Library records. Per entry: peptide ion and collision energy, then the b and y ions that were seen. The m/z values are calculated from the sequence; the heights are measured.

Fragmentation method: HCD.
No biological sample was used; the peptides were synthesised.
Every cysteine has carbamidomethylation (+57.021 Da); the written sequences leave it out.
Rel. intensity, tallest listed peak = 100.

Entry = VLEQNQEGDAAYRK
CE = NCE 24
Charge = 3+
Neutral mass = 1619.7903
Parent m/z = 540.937
m/z (Th) | Abund % | label
---: | ---: | ---:
147.113 | 2 | y1
213.160 | 22 | b2
304.679 | 3 | y5(2+)
342.202 | 3 | b3
390.704 | 1 | y7(2+)
455.225 | 2 | y8(2+)
466.277 | 1 | y3
519.254 | 3 | y9(2+)
537.314 | 2 | y4
576.276 | 8 | y10(2+)
584.304 | 1 | b5
608.352 | 3 | y5
640.305 | 18 | y11(2+)
704.826 | 100 | y12(2+)
712.362 | 1 | b6
723.378 | 1 | y6
737.850 | 1 | b13(2+)
761.368 | 31 | y13(2+)
780.400 | 3 | y7
909.442 | 1 | y8
1151.544 | 1 | y10

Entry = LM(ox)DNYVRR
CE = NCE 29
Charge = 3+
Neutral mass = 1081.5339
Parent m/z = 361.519
m/z (Th) | Abund % | label
---: | ---: | ---:
175.119 | 15 | y1
261.127 | 3 | b2
297.180 | 4 | y4(2+)
354.201 | 60 | y5(2+)
411.714 | 76 | y6(2+)
485.232 | 100 | y7(2+)

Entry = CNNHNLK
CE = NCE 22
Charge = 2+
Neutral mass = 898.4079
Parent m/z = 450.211
m/z (Th) | Abund % | label
---: | ---: | ---:
147.113 | 100 | y1
260.197 | 26 | y2
275.081 | 21 | b2
374.240 | 12 | y3
526.183 | 6 | b4
625.342 | 31 | y5
640.226 | 25 | b5
739.385 | 9 | y6
753.310 | 52 | b6

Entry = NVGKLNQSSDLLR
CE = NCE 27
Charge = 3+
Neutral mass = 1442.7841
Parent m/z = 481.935
m/z (Th) | Abund % | label
---: | ---: | ---:
175.119 | 4 | y1
201.147 | 1 | y3(2+)
214.119 | 11 | b2
258.661 | 1 | y4(2+)
271.140 | 1 | b3
288.203 | 3 | y2
302.177 | 1 | y5(2+)
313.685 | 1 | b6(2+)
345.693 | 1 | y6(2+)
377.714 | 1 | b7(2+)
399.235 | 1 | b4
401.287 | 9 | y3
409.722 | 1 | y7(2+)
421.230 | 1 | b8(2+)
466.743 | 1 | y8(2+)
512.319 | 1 | b5
516.314 | 11 | y4
523.285 | 1 | y9(2+)
587.333 | 3 | y10(2+)
603.346 | 23 | y5
615.844 | 100 | y11(2+)
626.362 | 1 | b6
665.378 | 9 | y12(2+)
690.378 | 19 | y6
754.421 | 1 | b7
818.437 | 4 | y7
932.480 | 7 | y8
1045.564 | 6 | y9

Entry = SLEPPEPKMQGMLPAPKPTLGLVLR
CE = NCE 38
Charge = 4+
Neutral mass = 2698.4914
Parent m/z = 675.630
m/z (Th) | Abund % | label
---: | ---: | ---:
175.119 | 12 | y1
201.123 | 57 | b2
288.203 | 3 | y2
330.166 | 8 | b3
387.271 | 4 | y3
421.271 | 3 | y12(3+)
427.219 | 1 | b4
434.784 | 22 | y8(2+)
498.832 | 5 | y9(2+)
500.355 | 3 | y4
524.271 | 1 | b5
547.358 | 20 | y10(2+)
557.377 | 16 | y5
569.284 | 1 | b10(2+)
582.877 | 7 | y11(2+)
631.403 | 29 | y12(2+)
650.718 | 1 | y18(3+)
670.461 | 12 | y6
683.069 | 10 | y19(3+)
687.945 | 5 | y13(2+)
750.367 | 1 | b7
758.434 | 6 | y21(3+)
768.383 | 1 | b14(2+)
771.509 | 11 | y7
781.976 | 4 | y15(2+)
790.785 | 8 | y22(3+)
846.005 | 3 | y16(2+)
868.561 | 100 | y8
911.526 | 5 | y17(2+)
975.573 | 1 | y18(2+)
996.656 | 6 | y9
1024.100 | 7 | y19(2+)
1093.709 | 23 | y10
1137.147 | 1 | y21(2+)
1164.746 | 5 | y11
1194.582 | 1 | b11
1261.799 | 20 | y12
1374.883 | 2 | y13
1562.945 | 1 | y15

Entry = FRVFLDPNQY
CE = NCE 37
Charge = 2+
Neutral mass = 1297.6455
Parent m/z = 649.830
m/z (Th) | Abund % | label
---: | ---: | ---:
182.081 | 7 | y1
304.177 | 8 | b2
310.140 | 2 | y2
403.245 | 2 | b3
495.264 | 1 | b8(2+)
521.235 | 2 | y4
550.314 | 11 | b4
663.398 | 14 | b5
778.425 | 100 | b6
875.477 | 2 | b7
989.520 | 11 | b8
1117.579 | 2 | b9

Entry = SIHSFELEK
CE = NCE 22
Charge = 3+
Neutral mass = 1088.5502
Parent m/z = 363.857
m/z (Th) | Abund % | label
---: | ---: | ---:
147.113 | 59 | y1
195.123 | 15 | y3(2+)
201.123 | 14 | b2
213.111 | 1 | b4(2+)
276.155 | 33 | y2
286.645 | 8 | b5(2+)
333.179 | 3 | y5(2+)
338.182 | 20 | b3
351.166 | 18 | b6(2+)
376.695 | 2 | y6(2+)
389.239 | 100 | y3
407.708 | 2 | b7(2+)
425.214 | 16 | b4
445.224 | 68 | y7(2+)
501.766 | 39 | y8(2+)
518.282 | 42 | y4
572.283 | 15 | b5
665.350 | 5 | y5
701.325 | 29 | b6
752.383 | 14 | y6
814.409 | 4 | b7